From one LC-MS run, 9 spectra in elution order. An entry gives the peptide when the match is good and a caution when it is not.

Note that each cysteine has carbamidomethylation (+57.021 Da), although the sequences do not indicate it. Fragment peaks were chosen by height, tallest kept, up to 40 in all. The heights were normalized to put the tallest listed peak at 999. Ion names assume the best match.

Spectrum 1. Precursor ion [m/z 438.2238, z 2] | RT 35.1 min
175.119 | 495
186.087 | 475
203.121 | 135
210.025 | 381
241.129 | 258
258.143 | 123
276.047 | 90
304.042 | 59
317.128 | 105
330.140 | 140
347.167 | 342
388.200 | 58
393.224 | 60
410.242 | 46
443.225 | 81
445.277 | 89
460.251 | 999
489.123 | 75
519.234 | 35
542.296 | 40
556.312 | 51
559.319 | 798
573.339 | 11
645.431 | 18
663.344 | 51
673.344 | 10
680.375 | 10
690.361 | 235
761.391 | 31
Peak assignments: y(1) 175.119 | b(3) 186.087 | b(4) 317.128 | y(3)-NH3 330.140 | y(3) 347.167 | y(4)-NH3 443.225 | y(4) 460.251 | y(5)-NH3 542.296 | y(5) 559.319 | y(6) 690.361 | y(7) 761.391
Putative peptide: GGAMVIGDR, 99%

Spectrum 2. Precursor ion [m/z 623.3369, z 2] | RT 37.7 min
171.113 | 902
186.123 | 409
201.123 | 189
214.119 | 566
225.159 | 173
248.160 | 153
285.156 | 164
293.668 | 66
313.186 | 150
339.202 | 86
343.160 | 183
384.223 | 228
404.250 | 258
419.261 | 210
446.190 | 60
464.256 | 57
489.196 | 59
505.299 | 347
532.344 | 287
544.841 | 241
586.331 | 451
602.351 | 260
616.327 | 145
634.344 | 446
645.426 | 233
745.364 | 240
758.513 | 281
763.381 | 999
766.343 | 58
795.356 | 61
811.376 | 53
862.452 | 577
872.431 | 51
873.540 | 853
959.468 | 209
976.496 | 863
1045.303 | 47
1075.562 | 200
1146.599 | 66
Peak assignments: b(2) 171.113 | y(3) 404.250 | y(5) 616.327 | b(8) 745.364 | y(9)-NH3 959.468 | y(9) 976.496 | y(10) 1075.562 | y(11) 1146.599
Putative peptide: VAVTGTTDPEKK, 99%

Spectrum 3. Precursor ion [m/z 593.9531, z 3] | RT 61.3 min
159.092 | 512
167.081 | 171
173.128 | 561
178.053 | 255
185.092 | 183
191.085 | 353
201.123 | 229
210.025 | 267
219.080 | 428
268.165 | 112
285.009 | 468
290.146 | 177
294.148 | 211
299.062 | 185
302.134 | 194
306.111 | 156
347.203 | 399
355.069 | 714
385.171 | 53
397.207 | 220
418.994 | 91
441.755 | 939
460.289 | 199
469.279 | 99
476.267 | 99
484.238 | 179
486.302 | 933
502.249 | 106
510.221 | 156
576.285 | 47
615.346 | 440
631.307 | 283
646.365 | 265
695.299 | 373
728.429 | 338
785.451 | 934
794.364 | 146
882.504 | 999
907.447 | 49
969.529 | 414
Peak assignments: a(2) 173.128 | b(2) 201.123 | y(2) 294.148 | b(4)-H2O 385.171 | b(5)-H2O 484.238 | b(5) 502.249 | y(4) 510.221 | y(6)-CH4SO 631.307 | y(6) 695.299 | y(7) 794.364
Putative peptide: TVSDVLDQQVGQTDM(ox)K, 90%

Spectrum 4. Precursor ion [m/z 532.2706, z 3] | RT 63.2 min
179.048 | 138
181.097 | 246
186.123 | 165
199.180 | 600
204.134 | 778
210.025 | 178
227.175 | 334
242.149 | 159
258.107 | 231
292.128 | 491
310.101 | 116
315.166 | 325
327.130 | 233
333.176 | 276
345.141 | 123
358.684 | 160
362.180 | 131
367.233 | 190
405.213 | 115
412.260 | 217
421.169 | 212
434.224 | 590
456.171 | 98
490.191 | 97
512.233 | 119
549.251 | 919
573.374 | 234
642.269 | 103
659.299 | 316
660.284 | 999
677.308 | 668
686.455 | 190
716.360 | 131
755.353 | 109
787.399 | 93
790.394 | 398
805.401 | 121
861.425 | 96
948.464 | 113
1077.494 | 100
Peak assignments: y(2)-H2O 186.123 | a(2) 199.180 | y(2) 204.134 | b(2) 227.175 | internal LQ 242.149 | internal QE 258.107 | internal YQ 292.128 | y(3)-H2O 315.166 | internal QES-H2O 327.130 | y(3) 333.176 | internal QES 345.141 | internal LYQ 405.213 | internal YQE 421.169 | y(4) 434.224 | y(5) 549.251 | y(6)-H2O 659.299 | y(6)-NH3 660.284 | y(6) 677.308 | b(6)-H2O 716.360 | b(7)-H2O 787.399 | y(7) 790.394 | b(7) 805.401 | y(8) 861.425 | y(9) 948.464 | y(10) 1077.494
Putative peptide: LLYQESALQDTEGK, 99%

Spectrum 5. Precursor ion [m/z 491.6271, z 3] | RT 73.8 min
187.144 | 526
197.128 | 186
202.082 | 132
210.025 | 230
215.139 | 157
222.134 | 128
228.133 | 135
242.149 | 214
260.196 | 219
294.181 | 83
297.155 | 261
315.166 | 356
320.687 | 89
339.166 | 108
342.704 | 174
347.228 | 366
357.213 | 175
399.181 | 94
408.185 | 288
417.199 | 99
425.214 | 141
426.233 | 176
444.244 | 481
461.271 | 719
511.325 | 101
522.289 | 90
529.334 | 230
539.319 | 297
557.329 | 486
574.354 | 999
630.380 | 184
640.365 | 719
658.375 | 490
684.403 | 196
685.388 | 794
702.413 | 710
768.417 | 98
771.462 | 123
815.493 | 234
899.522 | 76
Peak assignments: internal IT-CO 187.144 | internal IT-H2O 197.128 | internal NS 202.082 | internal IT 215.139 | y(4)-H2O++ 222.134 | internal IN 228.133 | internal LQ 242.149 | y(2) 260.196 | internal INS-H2O 297.155 | internal INS 315.166 | b(6)-H2O++ 320.687 | y(6)-H2O++ 342.704 | y(3) 347.228 | b(3) 357.213 | internal DSIT 417.199 | b(4)-H2O 426.233 | b(4) 444.244 | y(4) 461.271 | a(5) 529.334 | b(5)-H2O 539.319 | b(5) 557.329 | y(5) 574.354 | a(6) 630.380 | b(6)-H2O 640.365 | b(6) 658.375 | y(6)-H2O 684.403 | y(6)-NH3 685.388 | y(6) 702.413 | b(7) 771.462 | y(7) 815.493 | b(8) 899.522
Putative peptide: KLDSITLQINSLK, 99%

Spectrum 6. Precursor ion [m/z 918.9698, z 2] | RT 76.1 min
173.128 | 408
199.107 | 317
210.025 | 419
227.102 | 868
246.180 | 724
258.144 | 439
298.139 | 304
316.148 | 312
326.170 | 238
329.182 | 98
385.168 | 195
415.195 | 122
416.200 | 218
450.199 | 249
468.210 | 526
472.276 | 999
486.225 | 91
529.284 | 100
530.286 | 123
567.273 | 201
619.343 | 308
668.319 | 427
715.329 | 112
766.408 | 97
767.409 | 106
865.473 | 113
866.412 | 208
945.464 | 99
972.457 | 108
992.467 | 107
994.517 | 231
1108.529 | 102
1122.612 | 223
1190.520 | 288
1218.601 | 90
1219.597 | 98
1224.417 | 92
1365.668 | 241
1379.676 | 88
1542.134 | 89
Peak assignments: y(2) 246.180 | b(3) 258.144 | internal PEV 326.170 | b(4) 329.182 | y(4) 472.276 | y(5) 619.343 | b(7) 715.329 | y(6) 766.408 | y(7) 865.473 | b(9) 972.457 | y(8) 994.517 | y(9) 1122.612 | b(11) 1218.601 | b(11) isotope 1219.597 | b(12) 1365.668
Putative peptide: SGLAEEQKEVFFPEVK, 99%

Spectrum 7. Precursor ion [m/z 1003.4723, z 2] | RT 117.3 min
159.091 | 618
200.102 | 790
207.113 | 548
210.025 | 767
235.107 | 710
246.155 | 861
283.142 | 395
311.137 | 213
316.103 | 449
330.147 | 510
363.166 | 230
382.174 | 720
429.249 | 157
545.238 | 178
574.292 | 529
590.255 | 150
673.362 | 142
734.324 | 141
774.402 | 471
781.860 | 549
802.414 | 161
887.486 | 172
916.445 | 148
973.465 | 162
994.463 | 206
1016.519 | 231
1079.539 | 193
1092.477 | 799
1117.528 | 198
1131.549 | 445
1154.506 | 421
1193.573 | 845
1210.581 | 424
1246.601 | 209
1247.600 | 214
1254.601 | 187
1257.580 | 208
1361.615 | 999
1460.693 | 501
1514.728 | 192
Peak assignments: a(2) 207.113 | b(2) 235.107 | y(2) 246.155 | internal FY-CO 283.142 | internal FY 311.137 | b(3) 382.174 | b(4) 545.238 | y(5) 574.292 | y(6) 673.362 | y(7) 774.402 | y(8) 887.486 | parent-NH3++ 994.463 | y(9) 1016.519 | y(10) 1131.549 | y(11) 1246.601 | y(11) isotope 1247.600 | y(12) 1361.615 | y(13) 1460.693
Putative peptide: SFFYVDDDELTVNVDAR at M+1, 90%

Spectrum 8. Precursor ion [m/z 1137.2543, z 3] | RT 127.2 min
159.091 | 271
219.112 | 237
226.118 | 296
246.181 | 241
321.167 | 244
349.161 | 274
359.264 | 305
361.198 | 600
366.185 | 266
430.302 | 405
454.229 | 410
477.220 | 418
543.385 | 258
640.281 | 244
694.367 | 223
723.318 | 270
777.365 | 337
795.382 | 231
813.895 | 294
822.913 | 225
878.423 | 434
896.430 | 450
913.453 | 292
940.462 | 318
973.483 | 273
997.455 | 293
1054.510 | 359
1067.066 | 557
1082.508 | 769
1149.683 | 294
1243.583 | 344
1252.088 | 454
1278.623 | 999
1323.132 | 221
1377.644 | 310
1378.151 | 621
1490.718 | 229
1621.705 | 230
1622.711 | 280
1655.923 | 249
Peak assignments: imm(W) 159.091 | b(2) 219.112 | internal PQ 226.118 | y(2) 246.181 | internal PGGH 349.161 | y(3) 359.264 | y(4) 430.302 | internal PQLD 454.229 | internal PGGHQ 477.220 | y(5) 543.385 | internal PGGHQY 640.281 | internal PQLDHW 777.365 | b(15)++ 813.895 | b(8)-H2O 878.423 | b(8) 896.430 | a(9) 1054.510 | b(9) 1082.508 | y(11) 1149.683 | b(23)-NH3++ 1252.088 | b(11) 1278.623 | b(25)++ 1377.644 | b(25)++ isotope 1378.151 | b(27)++ 1490.718 | y(15) 1655.923
Putative peptide: FASPQLDHWPVPGGHQYTLEATSYALLALVK, 90%

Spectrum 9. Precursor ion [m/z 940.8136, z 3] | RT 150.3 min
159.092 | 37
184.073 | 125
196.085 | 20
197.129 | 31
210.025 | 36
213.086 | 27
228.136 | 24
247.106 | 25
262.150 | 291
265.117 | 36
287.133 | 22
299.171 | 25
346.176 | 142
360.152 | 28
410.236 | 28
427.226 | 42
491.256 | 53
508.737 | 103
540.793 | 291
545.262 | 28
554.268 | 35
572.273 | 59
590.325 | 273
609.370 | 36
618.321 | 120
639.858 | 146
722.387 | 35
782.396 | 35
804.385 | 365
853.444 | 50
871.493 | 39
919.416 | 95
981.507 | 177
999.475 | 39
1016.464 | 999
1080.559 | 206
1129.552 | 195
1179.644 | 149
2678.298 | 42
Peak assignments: internal PD 213.086 | internal QV 228.136 | internal YT-H2O 247.106 | y(2) 262.150 | internal YT 265.117 | internal AQV 299.171 | internal TPF 346.176 | y(3)-NH3 360.152 | y(10)++ 508.737 | y(6) 618.321 | y(8) 804.385 | y(9) 919.416 | y(10) 1016.464 | y(11) 1129.552
Putative peptide: M(ox)PELTPFAQVVVYTVLPDGEAVADSR, 35%; MPELTP(ox)FAQVVVYTVLPDGEAVADSR, 25%; anything else, 40%
The fragments leave the site open.

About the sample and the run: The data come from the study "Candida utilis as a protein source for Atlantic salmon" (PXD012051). This sample is of Salmo salar origin. Atlantic salmon were fed a fishmeal control diet or diets with soybean meal and/or Candida utilis yeast to study distal intestine responses and plasma proteome changes. Plasma from four fish per diet (fishmeal, soybean meal, soybean meal plus 200 g/kg C. utilis, fishmeal plus 200 g/kg C. utilis) was sampled after 30 days of feeding and analysed by label-free proteomics. Experimental condition: material: blood plasma. Proteins were subjected to digestion with trypsin. Recorded on Q Exactive.